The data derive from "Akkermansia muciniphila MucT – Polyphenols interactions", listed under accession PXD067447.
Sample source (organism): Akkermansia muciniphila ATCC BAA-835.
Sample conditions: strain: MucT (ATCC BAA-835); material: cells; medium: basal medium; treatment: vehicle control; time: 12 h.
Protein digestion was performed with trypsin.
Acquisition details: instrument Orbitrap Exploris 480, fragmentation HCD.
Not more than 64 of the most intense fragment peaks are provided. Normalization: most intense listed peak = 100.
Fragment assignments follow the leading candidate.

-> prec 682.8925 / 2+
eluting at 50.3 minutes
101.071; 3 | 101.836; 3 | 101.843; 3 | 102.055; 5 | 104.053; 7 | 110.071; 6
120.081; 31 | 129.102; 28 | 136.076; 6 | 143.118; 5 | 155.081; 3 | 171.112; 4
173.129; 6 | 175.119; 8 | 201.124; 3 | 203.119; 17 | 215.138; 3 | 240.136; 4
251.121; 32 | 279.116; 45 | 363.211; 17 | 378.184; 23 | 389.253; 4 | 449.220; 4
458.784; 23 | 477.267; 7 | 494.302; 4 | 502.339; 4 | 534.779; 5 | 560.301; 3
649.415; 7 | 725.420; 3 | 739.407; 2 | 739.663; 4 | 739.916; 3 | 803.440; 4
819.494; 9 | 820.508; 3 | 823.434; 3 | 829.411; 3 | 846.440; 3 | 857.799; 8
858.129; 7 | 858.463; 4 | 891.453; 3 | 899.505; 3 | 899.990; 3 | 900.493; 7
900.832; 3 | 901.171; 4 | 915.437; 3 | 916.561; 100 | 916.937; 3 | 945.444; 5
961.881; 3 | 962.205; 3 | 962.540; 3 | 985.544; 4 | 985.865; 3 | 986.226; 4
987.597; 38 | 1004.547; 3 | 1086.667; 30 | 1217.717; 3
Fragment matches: y1 at 175.119 | y3 at 389.253 | y4 at 502.339 | y8 at 916.561 | y8^2 at 458.784 | y9 at 987.597 | y9^2 at 494.302 | y10 at 1086.667 | y11 at 1217.717 | b2 at 279.116 | b3 at 378.184 | b4 at 449.220 | a2 at 251.121 | internal-VA-CO at 143.118 | internal-PG at 155.081 | internal-VA at 171.112 | internal-LT at 215.138 | immonium M at 104.053 | immonium F at 120.081
Best candidate: FMVAPGLFLLTR
Confidence: very high, 99%
Precursor mass error: +1.3 ppm
Explained intensity: 61%
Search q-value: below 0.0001
Source protein: Putative signal transduction protein with EFhand domain (Amuc_0274, B2UMR0)
Position in protein: 166-177
Taxon: Akkermansia muciniphila
Neutral mass: 1363.770 Da